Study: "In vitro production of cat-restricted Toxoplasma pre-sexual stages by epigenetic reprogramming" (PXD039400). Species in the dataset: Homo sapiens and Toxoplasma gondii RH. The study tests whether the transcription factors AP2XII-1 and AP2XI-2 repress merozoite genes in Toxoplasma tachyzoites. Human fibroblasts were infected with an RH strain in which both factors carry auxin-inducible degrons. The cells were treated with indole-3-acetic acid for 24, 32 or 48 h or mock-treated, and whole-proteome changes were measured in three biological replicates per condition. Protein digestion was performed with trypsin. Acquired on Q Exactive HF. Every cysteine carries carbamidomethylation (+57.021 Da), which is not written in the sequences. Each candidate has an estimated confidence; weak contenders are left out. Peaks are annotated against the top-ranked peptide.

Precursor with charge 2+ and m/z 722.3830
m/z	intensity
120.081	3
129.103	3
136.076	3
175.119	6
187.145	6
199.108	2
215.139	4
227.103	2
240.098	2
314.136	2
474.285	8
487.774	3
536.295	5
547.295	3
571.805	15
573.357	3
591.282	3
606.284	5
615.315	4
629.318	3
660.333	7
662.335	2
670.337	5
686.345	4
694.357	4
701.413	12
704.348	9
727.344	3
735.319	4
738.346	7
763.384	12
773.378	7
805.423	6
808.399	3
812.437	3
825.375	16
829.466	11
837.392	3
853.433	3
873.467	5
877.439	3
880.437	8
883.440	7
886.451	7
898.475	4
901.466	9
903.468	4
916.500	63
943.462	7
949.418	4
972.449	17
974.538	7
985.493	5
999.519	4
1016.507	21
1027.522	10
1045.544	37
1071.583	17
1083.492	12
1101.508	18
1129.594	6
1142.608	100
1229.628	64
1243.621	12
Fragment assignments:
m/z 175.119: y1+
m/z 187.145: a2+
m/z 199.108: internal PE-CO
m/z 215.139: b2+
m/z 227.103: internal PE
m/z 314.136: internal SPE
m/z 474.285: y3+
m/z 571.805: y9++
m/z 573.357: y4+
m/z 615.315: y10++
m/z 701.413: y5+
m/z 812.437: y6-NH3+
m/z 829.466: y6+
m/z 916.500: y7+
m/z 1027.522: y8-H2O+
m/z 1045.544: y8+
m/z 1142.608: y9+
m/z 1229.628: y10+
Interpretation: TLSPESQQVWLR 99%
Modified residues: none | Elemental formula: C64H102N18O20 | Calculated mass: 1442.7518 Da | Matched intensity: 54% | Cleavages seen: 9 of 11 | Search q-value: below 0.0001 | From protein: DnaJ domain-containing protein (BN1205_104160, A0A125YXJ7) | Location: 403-414 | Organism: Toxoplasma gondii | Neutral mass: 1442.751 Da | Residues the ladder does not order: T1-L2, W10-L11